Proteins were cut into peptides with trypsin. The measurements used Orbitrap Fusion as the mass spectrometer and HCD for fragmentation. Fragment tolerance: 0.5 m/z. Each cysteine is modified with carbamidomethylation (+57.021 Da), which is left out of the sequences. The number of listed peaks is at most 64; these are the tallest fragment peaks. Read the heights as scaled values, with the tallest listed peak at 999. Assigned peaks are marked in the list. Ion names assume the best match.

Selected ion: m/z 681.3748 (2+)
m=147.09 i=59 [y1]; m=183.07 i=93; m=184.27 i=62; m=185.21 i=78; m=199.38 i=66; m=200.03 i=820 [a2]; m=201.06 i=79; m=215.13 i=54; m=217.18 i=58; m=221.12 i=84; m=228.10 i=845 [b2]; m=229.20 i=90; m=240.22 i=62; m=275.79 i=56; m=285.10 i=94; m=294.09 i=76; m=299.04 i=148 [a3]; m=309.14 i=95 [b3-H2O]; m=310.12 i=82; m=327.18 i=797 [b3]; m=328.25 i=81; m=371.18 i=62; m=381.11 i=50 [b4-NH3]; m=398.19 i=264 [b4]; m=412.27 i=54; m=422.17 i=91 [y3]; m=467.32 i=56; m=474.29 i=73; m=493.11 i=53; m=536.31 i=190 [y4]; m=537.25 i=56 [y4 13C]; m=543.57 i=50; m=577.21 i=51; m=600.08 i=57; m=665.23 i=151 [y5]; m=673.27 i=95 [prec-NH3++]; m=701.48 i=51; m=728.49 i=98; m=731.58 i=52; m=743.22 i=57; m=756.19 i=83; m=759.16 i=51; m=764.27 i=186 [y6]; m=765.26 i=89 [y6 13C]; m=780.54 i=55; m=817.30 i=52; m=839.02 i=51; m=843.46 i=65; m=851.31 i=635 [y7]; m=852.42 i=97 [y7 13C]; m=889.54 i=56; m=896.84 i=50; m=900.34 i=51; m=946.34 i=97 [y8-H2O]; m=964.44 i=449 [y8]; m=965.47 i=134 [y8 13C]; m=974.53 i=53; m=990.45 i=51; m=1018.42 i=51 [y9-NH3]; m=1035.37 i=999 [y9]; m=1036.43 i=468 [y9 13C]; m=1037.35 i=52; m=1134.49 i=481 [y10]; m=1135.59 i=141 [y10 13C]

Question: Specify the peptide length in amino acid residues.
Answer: Residues: 12.

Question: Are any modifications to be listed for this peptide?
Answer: No modifications to list.

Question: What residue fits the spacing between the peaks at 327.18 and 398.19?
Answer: The spacing of 71.01 matches alanine (A), whose residue mass is 71.04.

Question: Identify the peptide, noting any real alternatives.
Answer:
* NLVALSVENFQK 0.99

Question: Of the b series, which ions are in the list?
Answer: b2, b3 and b4.

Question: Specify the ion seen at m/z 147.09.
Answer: m/z 147.09, ion y1, the last residue (K), charge 1+.

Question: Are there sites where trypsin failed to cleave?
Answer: Missed cleavages: none.